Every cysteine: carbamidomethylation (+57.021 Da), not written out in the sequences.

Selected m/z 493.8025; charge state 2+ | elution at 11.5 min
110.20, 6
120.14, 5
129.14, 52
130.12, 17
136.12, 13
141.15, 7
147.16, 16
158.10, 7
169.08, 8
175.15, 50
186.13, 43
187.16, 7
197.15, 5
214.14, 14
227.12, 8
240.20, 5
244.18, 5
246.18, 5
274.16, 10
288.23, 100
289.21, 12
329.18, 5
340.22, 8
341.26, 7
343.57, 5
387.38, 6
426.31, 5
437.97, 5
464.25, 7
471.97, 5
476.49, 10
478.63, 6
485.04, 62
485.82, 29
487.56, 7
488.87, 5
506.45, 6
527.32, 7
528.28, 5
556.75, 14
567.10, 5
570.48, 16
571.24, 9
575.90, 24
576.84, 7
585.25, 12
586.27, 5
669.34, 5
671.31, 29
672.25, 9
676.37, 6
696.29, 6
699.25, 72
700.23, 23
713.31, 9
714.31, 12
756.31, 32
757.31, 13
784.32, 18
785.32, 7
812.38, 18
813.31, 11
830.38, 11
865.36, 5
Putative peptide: SSNLLLALR
Certainty: leaning
Measured neutral mass: 985.590 Da
Identified fragments:
110.20, 6 n/a
120.14, 5 n/a
129.14, 52 n/a
130.12, 17 n/a
136.12, 13 n/a
141.15, 7 n/a
147.16, 16 a(2)
158.10, 7 n/a
169.08, 8 n/a
175.15, 50 y(1) or b(2)
186.13, 43 n/a
187.16, 7 n/a
197.15, 5 n/a
214.14, 14 n/a
227.12, 8 n/a
240.20, 5 n/a
244.18, 5 n/a
246.18, 5 n/a
274.16, 10 n/a
288.23, 100 y(2)
289.21, 12 n/a
329.18, 5 n/a
340.22, 8 n/a
341.26, 7 n/a
343.57, 5 n/a
387.38, 6 n/a
426.31, 5 n/a
437.97, 5 n/a
464.25, 7 n/a
471.97, 5 n/a
476.49, 10 n/a
478.63, 6 n/a
485.04, 62 precursor-H2O++
485.82, 29 n/a
487.56, 7 n/a
488.87, 5 n/a
506.45, 6 n/a
527.32, 7 n/a
528.28, 5 n/a
556.75, 14 n/a
567.10, 5 n/a
570.48, 16 n/a
571.24, 9 n/a
575.90, 24 n/a
576.84, 7 n/a
585.25, 12 y(5)
586.27, 5 y(5) 13C
669.34, 5 n/a
671.31, 29 n/a
672.25, 9 n/a
676.37, 6 n/a
696.29, 6 n/a
699.25, 72 b(7)
700.23, 23 b(7) 13C
713.31, 9 n/a
714.31, 12 n/a
756.31, 32 n/a
757.31, 13 n/a
784.32, 18 n/a
785.32, 7 n/a
812.38, 18 b(8) or y(7)
813.31, 11 n/a
830.38, 11 n/a
865.36, 5 n/a

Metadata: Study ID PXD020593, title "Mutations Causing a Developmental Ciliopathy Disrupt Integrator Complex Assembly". The study's record names Drosophila melanogaster and Homo sapiens. Conditions of this sample: strain: S2. Cleavage enzyme: trypsin. The peptides were measured on Orbitrap Fusion. Fragments were measured at unit resolution, so match them within 0.5 m/z.